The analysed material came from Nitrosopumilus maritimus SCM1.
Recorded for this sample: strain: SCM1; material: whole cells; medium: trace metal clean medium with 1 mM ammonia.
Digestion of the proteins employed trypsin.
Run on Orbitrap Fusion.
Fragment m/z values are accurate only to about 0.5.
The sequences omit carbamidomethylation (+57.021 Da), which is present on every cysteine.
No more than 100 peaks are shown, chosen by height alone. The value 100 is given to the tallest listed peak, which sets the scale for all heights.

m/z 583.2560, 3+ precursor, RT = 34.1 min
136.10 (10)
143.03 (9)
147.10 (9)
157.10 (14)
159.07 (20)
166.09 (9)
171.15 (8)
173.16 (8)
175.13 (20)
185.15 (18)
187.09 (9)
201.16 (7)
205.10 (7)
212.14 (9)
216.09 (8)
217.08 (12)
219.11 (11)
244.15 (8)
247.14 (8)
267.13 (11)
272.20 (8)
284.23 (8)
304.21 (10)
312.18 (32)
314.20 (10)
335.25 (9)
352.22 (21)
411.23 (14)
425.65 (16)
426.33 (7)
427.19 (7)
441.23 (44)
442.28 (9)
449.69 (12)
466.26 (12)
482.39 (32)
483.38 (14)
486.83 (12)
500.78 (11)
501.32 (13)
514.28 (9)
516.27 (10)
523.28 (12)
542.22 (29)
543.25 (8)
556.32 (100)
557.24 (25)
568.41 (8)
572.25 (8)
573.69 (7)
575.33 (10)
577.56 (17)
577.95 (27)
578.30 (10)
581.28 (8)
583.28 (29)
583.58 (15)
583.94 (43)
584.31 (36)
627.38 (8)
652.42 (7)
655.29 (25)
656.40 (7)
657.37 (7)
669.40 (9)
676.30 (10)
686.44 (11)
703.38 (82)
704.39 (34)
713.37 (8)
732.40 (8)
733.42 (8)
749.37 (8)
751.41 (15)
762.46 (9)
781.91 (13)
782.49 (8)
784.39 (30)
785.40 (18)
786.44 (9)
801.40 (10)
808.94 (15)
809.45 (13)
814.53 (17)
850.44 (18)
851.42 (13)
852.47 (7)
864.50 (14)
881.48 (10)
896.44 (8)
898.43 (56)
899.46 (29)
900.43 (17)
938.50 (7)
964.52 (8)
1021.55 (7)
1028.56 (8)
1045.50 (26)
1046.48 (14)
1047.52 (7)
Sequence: SGEHMIENFFDEHR
ID confidence: 99%
Modified residues: none | Elemental formula: C75H106N22O25S | Precursor mass error: +2.4 ppm | Matched intensity: 46% | Cleavages seen: 10 of 13 | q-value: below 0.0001 | Organism: Nitrosopumilus maritimus | Precursor neutral mass: 1746.746 Da | Order not fixed by the main ion series: S1-H4
Assignments:
| m/z | ion |
|---|---|
| 556.32 | y4 |
| 703.38 | y5 |
| 898.43 | b8 |
| 441.23 | y3 |
| 704.39 | y5 isotope |
| 312.18 | y2 |
| 784.39 | b7 |
| 899.46 | b8 isotope |
| 542.22 | b5 |
| 1045.50 | b9 |
| 655.29 | b6 |
| 557.24 | y4 isotope |
| 352.22 | y5(2+) |
| 175.13 | y1 |
| 785.40 | b7 isotope |
| 850.44 | y6 |
| 577.56 | parent-18(3+) |
| 411.23 | b4 |
| 1046.48 | b9 isotope |
| 449.69 | b8(2+) |
| 523.28 | b9(2+) |
| 442.28 | y3 isotope |
| 669.40 | y10(2+) |
| 514.28 | a5 or b9-18(2+) |
| 543.25 | b5 isotope |
| 964.52 | y7 |
| 1028.56 | b9-17 |
| 627.38 | a6 |
| 656.40 | b6 isotope |